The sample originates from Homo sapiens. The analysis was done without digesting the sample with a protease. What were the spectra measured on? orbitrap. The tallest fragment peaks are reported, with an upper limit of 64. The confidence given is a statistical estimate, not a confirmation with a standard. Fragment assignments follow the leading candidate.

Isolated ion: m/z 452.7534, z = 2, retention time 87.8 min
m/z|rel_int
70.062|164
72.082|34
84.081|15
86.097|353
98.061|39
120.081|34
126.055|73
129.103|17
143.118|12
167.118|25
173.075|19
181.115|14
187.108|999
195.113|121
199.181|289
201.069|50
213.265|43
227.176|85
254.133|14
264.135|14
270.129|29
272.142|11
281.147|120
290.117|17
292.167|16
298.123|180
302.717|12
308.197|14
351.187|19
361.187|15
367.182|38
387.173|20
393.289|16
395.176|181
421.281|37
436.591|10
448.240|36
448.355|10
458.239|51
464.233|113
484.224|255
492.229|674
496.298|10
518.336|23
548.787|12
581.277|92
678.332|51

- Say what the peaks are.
  86.097 immonium L/I, 167.118 internal PP-CO, 173.075 internal PC-CO, 187.108 y2, 195.113 internal PP, 199.181 a2, 201.069 internal PC, 227.176 b2, 290.117 y3, 292.167 internal PPP, 298.123 internal PPC, 308.197 internal LPP, 387.173 y4, 393.289 a4, 395.176 internal PPPC, 421.281 b4, 484.224 y5, 492.229 internal PPPPC, 518.336 b5, 581.277 y6, 678.332 y7

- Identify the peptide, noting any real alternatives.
  LLPPPPCPA
Confidence: confident

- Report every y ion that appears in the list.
  y2, y3, y4, y5, y6 and y7.